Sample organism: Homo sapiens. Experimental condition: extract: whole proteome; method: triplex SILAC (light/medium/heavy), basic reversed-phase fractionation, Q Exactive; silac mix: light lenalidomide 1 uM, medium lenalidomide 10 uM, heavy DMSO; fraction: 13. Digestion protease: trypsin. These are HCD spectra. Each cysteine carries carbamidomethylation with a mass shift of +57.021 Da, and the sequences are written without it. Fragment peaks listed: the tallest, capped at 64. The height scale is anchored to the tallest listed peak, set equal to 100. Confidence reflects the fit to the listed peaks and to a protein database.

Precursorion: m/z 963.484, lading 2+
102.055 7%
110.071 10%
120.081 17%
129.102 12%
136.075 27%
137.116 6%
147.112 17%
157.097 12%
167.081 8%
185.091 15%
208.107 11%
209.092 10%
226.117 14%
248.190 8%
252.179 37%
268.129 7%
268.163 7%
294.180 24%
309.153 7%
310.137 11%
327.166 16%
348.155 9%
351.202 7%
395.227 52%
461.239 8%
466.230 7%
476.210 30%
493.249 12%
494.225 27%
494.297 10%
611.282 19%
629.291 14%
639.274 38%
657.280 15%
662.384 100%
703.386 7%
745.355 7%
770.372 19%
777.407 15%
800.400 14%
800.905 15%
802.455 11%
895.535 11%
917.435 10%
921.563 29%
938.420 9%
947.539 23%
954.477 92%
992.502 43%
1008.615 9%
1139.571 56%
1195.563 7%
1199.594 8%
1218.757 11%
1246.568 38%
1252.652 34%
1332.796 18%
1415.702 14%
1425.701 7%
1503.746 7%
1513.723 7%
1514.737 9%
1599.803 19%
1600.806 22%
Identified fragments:
* 120.081 = immonium F
* 129.102 = y1-H2O
* 136.075 = immonium Y
* 147.112 = y1
* 157.097 = internal PS-CO
* 167.081 = internal PS-H2O
* 185.091 = internal PS
* 208.107 = b2-H2O
* 209.092 = b2-NH3
* 226.117 = b2
* 268.163 = internal PAV
* 294.180 = y2
* 309.153 = b3-H2O
* 310.137 = b3-NH3
* 327.166 = b3
* 348.155 = internal PSY
* 395.227 = y3
* 461.239 = internal PSYL
* 494.225 = b5-NH3
* 494.297 = y4
* 657.280 = b6-NH3
* 662.384 = y6
* 770.372 = b7-NH3
* 777.407 = y7
* 800.400 = y14++
* 800.905 = y14++ isotope
* 917.435 = b8-NH3
* 954.477 = prec-H2O++
* 992.502 = y9
* 1139.571 = y10
* 1246.568 = b11-H2O
* 1252.652 = y11
* 1415.702 = y12
* 1513.723 = b14-H2O
* 1514.737 = b14-H2O isotope
* 1599.803 = y14
* 1600.806 = y14 isotope
Shortlist: {"QPTPSYLFSQDPAVTFK": "99%"}
Mods: none; Theoretical neutral mass: 1924.9571 Da; Explained intensity: 70%; Bonds covered: 12 of 16; Protein match: Histone-lysine N-methyltransferase SETD1B (SETD1B, Q9UPS6); Neutral mass: 1924.953 Da; Order not fixed by the main ion series: Q1-P2, P4-S5, S9-Q10, P12-A13